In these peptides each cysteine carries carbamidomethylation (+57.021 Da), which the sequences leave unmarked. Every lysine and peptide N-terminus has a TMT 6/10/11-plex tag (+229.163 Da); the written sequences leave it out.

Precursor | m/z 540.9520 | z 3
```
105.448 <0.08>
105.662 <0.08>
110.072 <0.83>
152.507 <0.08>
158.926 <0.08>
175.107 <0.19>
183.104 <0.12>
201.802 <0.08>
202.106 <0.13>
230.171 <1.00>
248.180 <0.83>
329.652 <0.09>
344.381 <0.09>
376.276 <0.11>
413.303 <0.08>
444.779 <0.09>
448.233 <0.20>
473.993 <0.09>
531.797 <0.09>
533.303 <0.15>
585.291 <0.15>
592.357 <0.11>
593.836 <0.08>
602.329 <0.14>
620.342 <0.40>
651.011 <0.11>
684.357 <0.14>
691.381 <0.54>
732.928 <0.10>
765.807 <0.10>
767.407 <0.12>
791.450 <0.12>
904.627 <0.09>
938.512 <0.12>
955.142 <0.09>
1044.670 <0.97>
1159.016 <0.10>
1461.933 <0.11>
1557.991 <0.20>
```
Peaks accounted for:
230.171,cleaved tag
110.072,imm H
691.381,b5
620.342,b4
448.233,y3
585.291,y4
602.329,b4-18
684.357,y5
Candidate sequences:
- TTTSAVM(+15.99)VHCLR	99%
PTMs: oxidation on M7 | Molecular formula: C64[13C]4H118N19[15N]O21S2 | Calculated mass: 1619.8326 Da | Precursor error: +0.9 ppm | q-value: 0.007 | From protein: Liver carboxylesterase 1 (CES1, P23141) | Protein positions: 276-287 | Taxon: Homo sapiens | Neutral mass: 1619.834 Da

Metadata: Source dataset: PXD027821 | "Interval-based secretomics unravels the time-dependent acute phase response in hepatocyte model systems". The sample comes from Homo sapiens. Sample details: material: secretome (cell culture supernatant). The digestion used trypsin. Measurements were performed with Q Exactive as the instrument.